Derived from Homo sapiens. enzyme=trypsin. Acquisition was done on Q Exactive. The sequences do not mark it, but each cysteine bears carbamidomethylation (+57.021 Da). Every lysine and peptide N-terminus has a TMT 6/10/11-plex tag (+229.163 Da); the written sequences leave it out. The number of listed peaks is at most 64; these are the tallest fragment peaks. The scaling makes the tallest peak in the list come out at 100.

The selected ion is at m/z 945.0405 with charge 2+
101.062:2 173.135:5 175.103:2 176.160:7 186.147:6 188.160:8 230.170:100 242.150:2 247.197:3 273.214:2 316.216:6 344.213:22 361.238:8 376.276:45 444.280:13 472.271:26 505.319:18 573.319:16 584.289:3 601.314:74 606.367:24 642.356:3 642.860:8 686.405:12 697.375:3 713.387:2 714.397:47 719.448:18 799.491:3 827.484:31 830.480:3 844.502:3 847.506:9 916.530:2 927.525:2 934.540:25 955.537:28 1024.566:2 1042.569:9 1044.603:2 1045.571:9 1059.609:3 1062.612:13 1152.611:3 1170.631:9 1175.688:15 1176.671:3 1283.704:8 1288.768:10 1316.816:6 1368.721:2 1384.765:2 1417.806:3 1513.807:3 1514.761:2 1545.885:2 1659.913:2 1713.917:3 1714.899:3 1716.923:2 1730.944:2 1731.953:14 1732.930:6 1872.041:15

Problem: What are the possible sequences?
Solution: NQELLQSQLTEK
Chance of being right: 0.99
Competing matches: n/a

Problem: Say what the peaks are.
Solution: 230.170 is intact tag, 242.150 is internal LQ, 316.216 is a_1, 344.213 is b_1, 376.276 is y_1, 444.280 is a_2, 472.271 is b_2, 505.319 is y_2, 573.319 is a_3, 584.289 is b_3-NH3, 601.314 is b_3, 606.367 is y_3, 686.405 is a_4, 697.375 is b_4-NH3, 714.397 is b_4, 719.448 is y_4, 799.491 is a_5, 827.484 is b_5, 830.480 is y_5-NH3, 847.506 is y_5, 916.530 is y_6-H2O, 934.540 is y_6, 955.537 is b_6, 1024.566 is b_7-H2O, 1042.569 is b_7, 1045.571 is y_7-NH3, 1152.611 is b_8-H2O, 1170.631 is b_8, 1175.688 is y_8, 1283.704 is b_9, 1288.768 is y_9, 1384.765 is b_10, 1417.806 is y_10, 1513.807 is b_11, 1545.885 is y_11

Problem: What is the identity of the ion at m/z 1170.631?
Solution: At m/z 1170.631 the ion is b_8, which denotes the first 8 residues (NQELLQSQ), charge 1+.